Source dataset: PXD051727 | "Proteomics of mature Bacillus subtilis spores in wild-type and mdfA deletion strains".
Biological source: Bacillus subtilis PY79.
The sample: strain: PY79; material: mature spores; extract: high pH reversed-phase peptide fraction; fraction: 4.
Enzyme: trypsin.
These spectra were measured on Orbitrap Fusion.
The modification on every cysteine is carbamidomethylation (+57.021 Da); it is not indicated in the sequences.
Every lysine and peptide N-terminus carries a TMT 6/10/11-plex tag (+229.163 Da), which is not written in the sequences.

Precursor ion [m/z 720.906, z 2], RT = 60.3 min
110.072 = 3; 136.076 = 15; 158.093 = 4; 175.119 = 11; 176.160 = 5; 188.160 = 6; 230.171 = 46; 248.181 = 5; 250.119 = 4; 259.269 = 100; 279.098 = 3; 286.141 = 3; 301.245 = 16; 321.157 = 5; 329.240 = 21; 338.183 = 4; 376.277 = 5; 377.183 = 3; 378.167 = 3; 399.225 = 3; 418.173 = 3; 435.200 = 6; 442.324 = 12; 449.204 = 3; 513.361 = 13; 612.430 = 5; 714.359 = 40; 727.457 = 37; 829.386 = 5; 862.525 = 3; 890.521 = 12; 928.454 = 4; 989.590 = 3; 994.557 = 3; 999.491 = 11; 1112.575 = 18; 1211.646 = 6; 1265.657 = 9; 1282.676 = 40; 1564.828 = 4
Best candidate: VIAVDYVNYR
How sure: 99%
Mods: only the fixed ones | Elemental formula: C64[13C]4H106N15[15N]O18 | Share of listed intensity explained: 62% | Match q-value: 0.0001 | Source protein: Uncharacterized zinc-type alcohol dehydrogenase-like protein AdhB (adhB, O06012) | Location: 206-215 | Species: Bacillus subtilis | Neutral mass: 1439.797 Da | Stretches of unproven order: none
Fragment annotation: 136.076 is imm(Y), 158.093 is y1-NH3, 175.119 is y1, 230.171 is whole tag, 279.098 is DY internal, 286.141 is AVD internal, 301.245 is a1, 321.157 is y2-NH3, 329.240 is b1, 338.183 is y2, 377.183 is YVN internal, 378.167 is VDY internal, 399.225 is IAVD internal, 435.200 is y3-NH3, 442.324 is b2, 449.204 is AVDY internal, 513.361 is b3, 612.430 is b4, 714.359 is y5, 727.457 is b5, 829.386 is y6, 862.525 is a6, 890.521 is b6, 928.454 is y7, 989.590 is b7, 999.491 is y8, 1112.575 is y9